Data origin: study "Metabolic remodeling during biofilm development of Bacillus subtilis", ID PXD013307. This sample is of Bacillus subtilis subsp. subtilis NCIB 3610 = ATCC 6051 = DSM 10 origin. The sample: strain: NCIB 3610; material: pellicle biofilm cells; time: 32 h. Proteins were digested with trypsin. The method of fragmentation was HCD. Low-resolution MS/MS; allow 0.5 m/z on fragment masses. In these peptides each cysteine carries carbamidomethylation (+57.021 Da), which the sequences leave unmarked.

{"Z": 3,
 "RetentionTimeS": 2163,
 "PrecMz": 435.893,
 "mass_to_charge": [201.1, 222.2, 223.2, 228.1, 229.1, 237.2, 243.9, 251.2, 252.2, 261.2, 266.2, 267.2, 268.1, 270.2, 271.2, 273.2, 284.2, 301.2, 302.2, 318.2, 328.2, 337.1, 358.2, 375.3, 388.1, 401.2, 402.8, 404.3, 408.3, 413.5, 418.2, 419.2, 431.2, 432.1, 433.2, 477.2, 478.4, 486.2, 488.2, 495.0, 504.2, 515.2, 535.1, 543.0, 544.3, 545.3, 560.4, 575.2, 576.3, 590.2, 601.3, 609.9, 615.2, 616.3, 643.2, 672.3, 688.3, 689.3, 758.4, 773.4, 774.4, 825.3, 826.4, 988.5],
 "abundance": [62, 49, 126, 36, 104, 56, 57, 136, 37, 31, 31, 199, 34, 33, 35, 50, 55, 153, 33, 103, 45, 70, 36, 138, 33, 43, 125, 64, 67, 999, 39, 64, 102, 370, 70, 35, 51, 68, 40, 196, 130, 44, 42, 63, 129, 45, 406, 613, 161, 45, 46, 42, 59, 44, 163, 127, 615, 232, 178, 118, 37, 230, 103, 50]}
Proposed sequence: SVMYHLAESLR
How sure: very strong
Other candidates: none close
Theoretical neutral mass: 1304.6547 Da | Cleavages seen: 8 of 10 | Protein match: Methionine--tRNA ligase (metG, P37465) | Species: Bacillus subtilis | Order taken from the database: S9-R11
Assignments: 318.2 -> b3; 375.3 -> y3; 413.5 -> y7^2+; 495.0 -> y8^2+; 504.2 -> y4; 560.4 -> y9^2+; 575.2 -> y5; 576.3 -> y5 iso1; 609.9 -> y10^2+; 688.3 -> y6; 689.3 -> y6 iso1; 825.3 -> y7; 826.4 -> y7 iso1; 988.5 -> y8